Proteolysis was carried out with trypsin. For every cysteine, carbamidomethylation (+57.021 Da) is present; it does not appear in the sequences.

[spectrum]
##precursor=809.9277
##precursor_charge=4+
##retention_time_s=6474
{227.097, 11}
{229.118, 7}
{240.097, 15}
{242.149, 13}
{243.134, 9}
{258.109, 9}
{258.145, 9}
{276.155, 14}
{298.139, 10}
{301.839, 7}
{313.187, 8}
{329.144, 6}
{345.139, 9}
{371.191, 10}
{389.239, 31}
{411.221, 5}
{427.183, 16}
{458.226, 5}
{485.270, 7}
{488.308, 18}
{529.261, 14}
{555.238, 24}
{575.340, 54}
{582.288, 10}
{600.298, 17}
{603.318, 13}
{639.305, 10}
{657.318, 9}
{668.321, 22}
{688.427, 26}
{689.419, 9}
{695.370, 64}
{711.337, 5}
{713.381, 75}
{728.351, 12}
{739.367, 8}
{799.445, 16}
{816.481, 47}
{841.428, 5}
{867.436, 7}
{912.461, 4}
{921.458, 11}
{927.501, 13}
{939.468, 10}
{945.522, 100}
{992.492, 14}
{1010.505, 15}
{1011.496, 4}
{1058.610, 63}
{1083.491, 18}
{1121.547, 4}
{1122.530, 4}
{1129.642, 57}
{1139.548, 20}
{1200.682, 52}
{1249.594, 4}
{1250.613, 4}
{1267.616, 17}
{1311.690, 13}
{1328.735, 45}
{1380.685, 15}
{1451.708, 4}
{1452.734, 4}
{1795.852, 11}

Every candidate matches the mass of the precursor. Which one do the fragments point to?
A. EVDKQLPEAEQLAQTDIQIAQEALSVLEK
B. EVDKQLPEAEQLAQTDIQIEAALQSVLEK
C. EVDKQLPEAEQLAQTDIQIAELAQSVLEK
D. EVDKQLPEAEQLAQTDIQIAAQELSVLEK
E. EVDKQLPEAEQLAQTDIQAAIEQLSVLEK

The answer is E. Compare the matched b and y ions: 16 for A, 16 for B, 15 for C, 17 for D and 20 for E.

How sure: confident
Peak labels: 229.118 b2; 240.097 int EQ-18; 242.149 int QL; 243.134 int IE; 258.109 int EQ; 258.145 y2-18; 276.155 y2; 298.139 int PEA; 313.187 int QLA; 329.144 int AEQ; 345.139 int QTD; 371.191 int EQL; 389.239 y3; 411.221 int LPEA; 427.183 int PEAE; 458.226 int QTDI; 485.270 int DKQL; 488.308 y4; 555.238 int PEAEQ; 575.340 y5; 582.288 b5-18; 600.298 b5; 668.321 int PEAEQL; 688.427 y6; 695.370 b6-18; 713.381 b6; 799.445 y7-17; 816.481 y7; 921.458 b8-18; 927.501 y8-18; 939.468 b8; 945.522 y8; 992.492 b9-18; 1010.505 b9; 1058.610 y9; 1121.547 b10-18; 1122.530 b10-17; 1129.642 y10; 1139.548 b10; 1200.682 y11; 1249.594 b11-18; 1267.616 b11; 1328.735 y12; 1380.685 b12; 1795.852 b16